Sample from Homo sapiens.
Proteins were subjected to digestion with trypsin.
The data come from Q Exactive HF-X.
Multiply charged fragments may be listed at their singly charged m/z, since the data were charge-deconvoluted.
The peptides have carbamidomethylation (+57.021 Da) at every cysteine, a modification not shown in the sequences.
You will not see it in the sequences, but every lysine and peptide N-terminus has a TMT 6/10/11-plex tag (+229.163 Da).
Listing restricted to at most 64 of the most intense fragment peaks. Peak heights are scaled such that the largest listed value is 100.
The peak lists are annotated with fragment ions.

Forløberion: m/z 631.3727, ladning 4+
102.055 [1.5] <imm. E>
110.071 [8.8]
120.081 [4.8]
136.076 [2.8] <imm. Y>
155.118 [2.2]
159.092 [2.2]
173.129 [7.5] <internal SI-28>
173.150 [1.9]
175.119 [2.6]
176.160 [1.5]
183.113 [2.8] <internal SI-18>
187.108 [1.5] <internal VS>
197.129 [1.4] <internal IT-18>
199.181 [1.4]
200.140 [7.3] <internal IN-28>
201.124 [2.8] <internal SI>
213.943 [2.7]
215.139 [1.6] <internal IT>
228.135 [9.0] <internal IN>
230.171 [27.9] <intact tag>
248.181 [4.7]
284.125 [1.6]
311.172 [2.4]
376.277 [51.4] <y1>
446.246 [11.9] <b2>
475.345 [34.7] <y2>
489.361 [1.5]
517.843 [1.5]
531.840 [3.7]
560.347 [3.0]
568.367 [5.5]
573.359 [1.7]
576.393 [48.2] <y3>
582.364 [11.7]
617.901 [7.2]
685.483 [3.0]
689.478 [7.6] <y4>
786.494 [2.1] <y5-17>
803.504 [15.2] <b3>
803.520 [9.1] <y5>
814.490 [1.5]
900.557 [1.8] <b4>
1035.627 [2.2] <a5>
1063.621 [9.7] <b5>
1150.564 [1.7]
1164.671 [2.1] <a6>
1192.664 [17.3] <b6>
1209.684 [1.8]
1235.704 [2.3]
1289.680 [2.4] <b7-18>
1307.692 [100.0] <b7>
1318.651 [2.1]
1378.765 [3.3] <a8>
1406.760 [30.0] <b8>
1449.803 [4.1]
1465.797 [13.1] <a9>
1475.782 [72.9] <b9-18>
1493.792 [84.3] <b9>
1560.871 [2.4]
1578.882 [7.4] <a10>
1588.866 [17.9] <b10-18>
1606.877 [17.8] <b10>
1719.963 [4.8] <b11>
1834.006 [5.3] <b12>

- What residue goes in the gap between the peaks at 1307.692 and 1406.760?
  They sit 99.068 apart, and that matches valine (V) (residue mass 99.068).

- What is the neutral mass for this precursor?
  2521.462 Da [(m/z − 1.00728) × 4].

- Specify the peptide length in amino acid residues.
  Length: 16 residues.

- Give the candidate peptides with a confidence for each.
  1. TDKPYEDVSIINITVK	0.99

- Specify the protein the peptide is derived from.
  Peptidylprolyl isomerase domain and WD repeat-containing protein 1 (PPWD1, Q96BP3), residues 631 to 646.

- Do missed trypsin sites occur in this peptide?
  Count: 0.

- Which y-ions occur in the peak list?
  y1, y2, y3, y4 and y5.

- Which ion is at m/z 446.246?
  The peak at m/z 446.246 is assigned to b2, which represents the first 2 residues (TD), charge 1+.